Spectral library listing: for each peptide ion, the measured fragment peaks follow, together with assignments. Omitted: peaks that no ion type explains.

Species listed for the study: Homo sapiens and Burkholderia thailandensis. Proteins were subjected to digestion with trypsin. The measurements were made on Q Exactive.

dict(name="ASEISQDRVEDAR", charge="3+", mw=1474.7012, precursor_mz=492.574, mzs=np.array([101.071, 102.055, 112.087, 131.082, 141.066, 158.093, 159.077, 175.119, 189.087, 199.072, 201.124, 215.139, 216.098, 217.082, 229.119, 243.134, 244.093, 246.156, 270.108, 288.119, 361.182, 373.202, 430.715, 486.229, 490.226, 494.745, 500.248, 529.751, 538.260, 585.796, 586.295, 594.802, 650.316, 650.819, 659.323, 693.833, 694.334, 702.839, 703.341, 843.394, 1058.492]), intensities=np.array([1, 14, 2, 18, 9, 2, 16, 7, 6, 6, 2, 5, 2, 7, 2, 1, 1, 100, 15, 6, 4, 8, 2, 2, 1, 5, 3, 2, 42, 1, 2, 35, 5, 5, 29, 3, 4, 18, 18, 2, 3]), assignment=["imm(Q)", "imm(E)", "imm(R-NH3)", "a2+", "b2-H2O+", "y1-NH3+", "b2+", "y1+", "SE-CO internal", "SE-H2O internal", "IS internal", "EI-CO internal", "SQ internal", "SE internal", "VE internal", "EI internal", "QD internal", "y2+", "b3-H2O+", "b3+", "y3+", "y6++", "y7++", "y8-NH3++", "y4+", "y8++", "DRVE internal", "y9-NH3++", "y9++", "y10-H2O++", "y10-H2O++ isotope", "y10++", "y11-H2O++", "y11-H2O++ isotope", "y11++", "y12-H2O++", "y12-H2O++ isotope", "y12++", "y12++ isotope", "y7-NH3+", "y9-NH3+"])
Estimated probability: 0.99